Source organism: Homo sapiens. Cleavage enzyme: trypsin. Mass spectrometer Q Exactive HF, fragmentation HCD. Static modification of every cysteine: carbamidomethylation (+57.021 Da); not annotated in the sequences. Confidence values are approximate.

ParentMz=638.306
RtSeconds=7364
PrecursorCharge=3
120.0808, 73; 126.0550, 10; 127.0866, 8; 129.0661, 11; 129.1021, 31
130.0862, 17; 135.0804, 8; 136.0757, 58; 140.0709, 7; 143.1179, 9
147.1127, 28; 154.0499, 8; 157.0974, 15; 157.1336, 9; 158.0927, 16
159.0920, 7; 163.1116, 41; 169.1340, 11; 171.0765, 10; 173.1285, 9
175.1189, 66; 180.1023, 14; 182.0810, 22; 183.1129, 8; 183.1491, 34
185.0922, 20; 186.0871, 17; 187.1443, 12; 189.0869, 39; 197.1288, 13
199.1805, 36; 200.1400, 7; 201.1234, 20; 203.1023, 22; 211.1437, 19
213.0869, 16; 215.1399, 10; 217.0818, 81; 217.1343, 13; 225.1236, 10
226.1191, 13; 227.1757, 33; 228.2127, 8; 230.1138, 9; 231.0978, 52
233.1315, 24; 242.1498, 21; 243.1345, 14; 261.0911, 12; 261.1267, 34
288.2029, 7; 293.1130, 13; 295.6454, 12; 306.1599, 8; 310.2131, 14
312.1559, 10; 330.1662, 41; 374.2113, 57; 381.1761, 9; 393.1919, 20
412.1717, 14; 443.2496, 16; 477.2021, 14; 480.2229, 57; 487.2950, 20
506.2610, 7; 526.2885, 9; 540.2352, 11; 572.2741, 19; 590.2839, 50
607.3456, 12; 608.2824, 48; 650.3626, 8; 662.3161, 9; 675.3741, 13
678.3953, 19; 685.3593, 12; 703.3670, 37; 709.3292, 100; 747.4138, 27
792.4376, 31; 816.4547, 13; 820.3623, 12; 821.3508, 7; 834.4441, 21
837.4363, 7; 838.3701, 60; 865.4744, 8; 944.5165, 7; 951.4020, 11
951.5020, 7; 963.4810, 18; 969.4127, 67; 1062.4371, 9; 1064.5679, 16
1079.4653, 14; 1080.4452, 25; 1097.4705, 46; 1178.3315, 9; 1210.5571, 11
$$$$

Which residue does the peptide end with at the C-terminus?
Arginine [R].

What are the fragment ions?
- 158.0927: y1-NH3
- 175.1189: y1
- 189.0869: a2
- 199.1805: int(LL-CO)
- 203.1023: int(ET-CO)
- 213.0869: int(ET-H2O)
- 215.1399: int(EL-CO)
- 217.0818: b2
- 225.1236: int(EL-H2O)
- 227.1757: int(LL)
- 230.1138: int(TQ)
- 231.0978: int(ET)
- 233.1315: int(LM(ox)-CO)
- 242.1498: int(IQ)
- 243.1345: int(EL)
- 261.0911: int(ME)
- 261.1267: int(LM(ox))
- 306.1599: y2
- 312.1559: b3-H2O
- 330.1662: b3
- 374.2113: int(LLM(ox))
- 393.1919: y3
- 443.2496: b4
- 480.2229: y4
- 487.2950: int(LLM(ox)I)
- 526.2885: b5-CH4SO
- 540.2352: y9-H2O^2
- 572.2741: b5-H2O
- 590.2839: b5
- 608.2824: y5
- 675.3741: a6
- 685.3593: b6-H2O
- 703.3670: b6
- 709.3292: y6
- 816.4547: b7
- 820.3623: y7-H2O
- 821.3508: y7-NH3
- 838.3701: y7
- 944.5165: b8
- 951.4020: y8-H2O
- 969.4127: y8
- 1079.4653: y9-H2O
- 1080.4452: y9-NH3
- 1097.4705: y9
- 1210.5571: y10

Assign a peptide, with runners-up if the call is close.
SELLM(ox)IIQMETQSSMR
Assignment confidence: 0.90

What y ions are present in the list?
y1, y2, y3, y4, y5, y6, y7, y8, y9 and y10.

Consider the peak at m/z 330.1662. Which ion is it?
Peak at m/z 330.1662, assigned b3: the first 3 residues (SEL), charge 1+.

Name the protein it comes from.
Importin-5 (IPO5, O00410), residues 91 to 106.

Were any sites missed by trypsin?
No site was missed.